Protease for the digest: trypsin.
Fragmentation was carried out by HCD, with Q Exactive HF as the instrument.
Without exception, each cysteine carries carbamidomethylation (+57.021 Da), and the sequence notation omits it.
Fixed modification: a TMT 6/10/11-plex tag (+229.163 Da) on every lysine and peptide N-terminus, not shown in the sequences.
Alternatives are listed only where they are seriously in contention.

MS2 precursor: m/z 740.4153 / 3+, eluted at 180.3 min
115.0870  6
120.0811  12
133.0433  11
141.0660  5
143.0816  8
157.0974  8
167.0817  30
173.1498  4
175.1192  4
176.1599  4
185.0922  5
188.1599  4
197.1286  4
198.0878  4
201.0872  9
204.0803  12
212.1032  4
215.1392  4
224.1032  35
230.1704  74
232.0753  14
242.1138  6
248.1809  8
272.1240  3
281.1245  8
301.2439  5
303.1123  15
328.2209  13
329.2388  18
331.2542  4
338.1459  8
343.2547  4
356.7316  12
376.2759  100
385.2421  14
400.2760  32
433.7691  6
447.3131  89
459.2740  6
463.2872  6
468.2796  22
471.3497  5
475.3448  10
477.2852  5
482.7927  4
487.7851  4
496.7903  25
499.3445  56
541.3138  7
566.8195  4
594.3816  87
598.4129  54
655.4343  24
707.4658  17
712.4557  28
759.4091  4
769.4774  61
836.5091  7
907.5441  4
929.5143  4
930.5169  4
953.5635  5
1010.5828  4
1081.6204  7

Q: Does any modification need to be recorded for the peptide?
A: No.

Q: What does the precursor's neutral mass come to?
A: Subtract 1.00728 from the m/z and multiply the result by 3: 2218.224 Da.

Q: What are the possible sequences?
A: VAVVGGGPSGACAAEIFAK [firm]

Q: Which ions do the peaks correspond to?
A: 376.2759 y1, 447.3131 y2, 594.3816 y3, 707.4658 y4, 836.5091 y5, 907.5441 y6, 329.2388 b1, 400.2760 b2, 499.3445 b3, 598.4129 b4, 655.4343 b5, 712.4557 b6, 769.4774 b7, 953.5635 b9, 1010.5828 b10, 1081.6204 b11, 301.2439 a1, 471.3497 a3, 115.0870 AA-CO internal, 143.0816 AA internal, 157.0974 VG internal, 167.0817 PS-H2O internal, 185.0922 PS internal, 201.0872 AE internal, 204.0803 AC-CO internal, 212.1032 GGP internal, 224.1032 GPS-H2O internal, 232.0753 AC internal, 242.1138 GPS internal, 272.1240 AAE internal, 303.1123 ACA internal, 120.0811 imm(F), 133.0433 imm(C(cam)), 230.1704 intact tag